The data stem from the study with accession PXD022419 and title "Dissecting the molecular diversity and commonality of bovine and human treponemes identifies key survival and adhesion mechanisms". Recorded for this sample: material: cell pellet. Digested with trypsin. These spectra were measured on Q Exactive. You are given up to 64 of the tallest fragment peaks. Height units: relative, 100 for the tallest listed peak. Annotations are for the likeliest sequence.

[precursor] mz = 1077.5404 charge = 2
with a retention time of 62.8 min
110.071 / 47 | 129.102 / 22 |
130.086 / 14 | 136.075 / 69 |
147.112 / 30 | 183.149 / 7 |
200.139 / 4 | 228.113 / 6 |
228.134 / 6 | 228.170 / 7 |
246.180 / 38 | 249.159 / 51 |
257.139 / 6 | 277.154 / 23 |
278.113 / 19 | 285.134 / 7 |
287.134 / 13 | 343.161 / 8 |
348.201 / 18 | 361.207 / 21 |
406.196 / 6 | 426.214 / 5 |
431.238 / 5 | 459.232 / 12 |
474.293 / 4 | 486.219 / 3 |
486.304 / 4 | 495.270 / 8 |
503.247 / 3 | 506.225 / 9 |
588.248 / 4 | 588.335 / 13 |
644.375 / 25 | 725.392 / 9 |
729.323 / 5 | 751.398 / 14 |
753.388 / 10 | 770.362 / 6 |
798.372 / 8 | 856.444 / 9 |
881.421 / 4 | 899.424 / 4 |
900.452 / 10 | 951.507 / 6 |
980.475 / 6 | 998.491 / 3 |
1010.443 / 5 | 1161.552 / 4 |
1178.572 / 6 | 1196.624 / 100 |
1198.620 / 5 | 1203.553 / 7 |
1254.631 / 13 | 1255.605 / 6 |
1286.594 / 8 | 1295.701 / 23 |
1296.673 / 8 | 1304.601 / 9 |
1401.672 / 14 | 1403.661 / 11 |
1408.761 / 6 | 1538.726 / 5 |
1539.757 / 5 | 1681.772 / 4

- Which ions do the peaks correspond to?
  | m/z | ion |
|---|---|
| 147.112 | y1 +K |
| 246.180 | y2 +V |
| 361.207 | y3 +D |
| 474.293 | y4 +I |
| 588.335 | y5 +N |
| 751.398 | y6 +Y |
| 951.507 | y8 +TV |
| 1254.631 | y11 +STD |
| 1401.672 | y12 +F |
| 1538.726 | y13 +H |
| 277.154 | b2 +YI |
| 406.196 | b3 +E |
| 503.247 | b4 +P |
| 753.388 | b6 +LH |
| 900.452 | b7 +F |
| 1203.553 | b10 +STD |
| 1304.601 | b11 +T |
| 1403.661 | b12 +V |
| 129.102 | y1-H2O |
| 130.086 | y1-NH3 |
| 228.170 | y2-H2O |
| 1286.594 | b11-H2O |
| 249.159 | a2 |
| 725.392 | a6 |
| 200.139 | int NI-CO |
| 228.134 | int NI |
| 257.139 | int HF-CO |
| 278.113 | int YN |
| 285.134 | int HF |
| 343.161 | int NID |
| 348.201 | int PLH |
| 495.270 | int PLHF |
| 506.225 | int YNID |
| 110.071 | H immonium |
| 136.075 | Y immonium |

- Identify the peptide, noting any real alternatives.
  YIEPLHFSTDTVYNIDVK
Match confidence: near certain
Apparently also in the isolation window: TQGLTDMIVPATAPDGTPITR (2+, m/z 1078.06): b3 287.134, y4 486.304, y8 856.444, y12 1196.624